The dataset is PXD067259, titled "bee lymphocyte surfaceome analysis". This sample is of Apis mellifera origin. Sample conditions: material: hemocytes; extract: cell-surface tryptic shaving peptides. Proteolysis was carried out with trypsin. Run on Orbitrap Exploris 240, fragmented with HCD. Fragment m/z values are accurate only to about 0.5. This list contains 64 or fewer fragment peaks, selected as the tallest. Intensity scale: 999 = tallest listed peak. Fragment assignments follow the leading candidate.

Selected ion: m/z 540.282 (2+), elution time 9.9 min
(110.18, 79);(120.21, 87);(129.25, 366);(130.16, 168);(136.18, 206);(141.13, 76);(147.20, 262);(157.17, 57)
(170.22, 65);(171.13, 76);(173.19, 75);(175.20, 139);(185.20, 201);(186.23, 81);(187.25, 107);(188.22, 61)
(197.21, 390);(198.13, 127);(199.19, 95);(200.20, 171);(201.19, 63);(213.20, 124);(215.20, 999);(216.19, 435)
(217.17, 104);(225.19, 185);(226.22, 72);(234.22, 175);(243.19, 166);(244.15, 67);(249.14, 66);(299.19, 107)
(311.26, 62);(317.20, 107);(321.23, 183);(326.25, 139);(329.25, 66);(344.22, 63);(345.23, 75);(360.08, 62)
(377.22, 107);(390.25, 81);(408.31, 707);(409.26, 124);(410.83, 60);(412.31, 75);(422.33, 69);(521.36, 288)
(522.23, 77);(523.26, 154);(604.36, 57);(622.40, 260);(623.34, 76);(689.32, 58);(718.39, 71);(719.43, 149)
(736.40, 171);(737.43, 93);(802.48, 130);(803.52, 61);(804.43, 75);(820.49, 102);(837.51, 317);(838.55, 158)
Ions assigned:
mz,ion
147.20,y1
234.22,y2
321.23,y3
408.31,y4
521.36,y5
622.40,y6
736.40,y7
837.51,y8
243.19,b2
344.22,b3
129.25,y1-H2O
390.25,y4-H2O
604.36,y6-H2O
718.39,y7-H2O
719.43,y7-NH3
820.49,y8-NH3
225.19,b2-H2O
326.25,b3-H2O
215.20,a2
409.26,y4 isotope
522.23,y5 isotope
623.34,y6 isotope
737.43,y7 isotope
838.55,y8 isotope
What it could be:
  ELTNTISSSK: 99%
Formula: C44H78N12O19
Calculated monoisotopic mass: 1078.5506 Da
Explained intensity: 54%
Bonds covered: 8 of 9
Protein: Leucine-rich repeat-containing protein DDB_G0290503 (LOC113219404, A0A7M7SSA8)
Residues: 1400-1409
Species: Apis mellifera
Precursor neutral mass: 1078.549 Da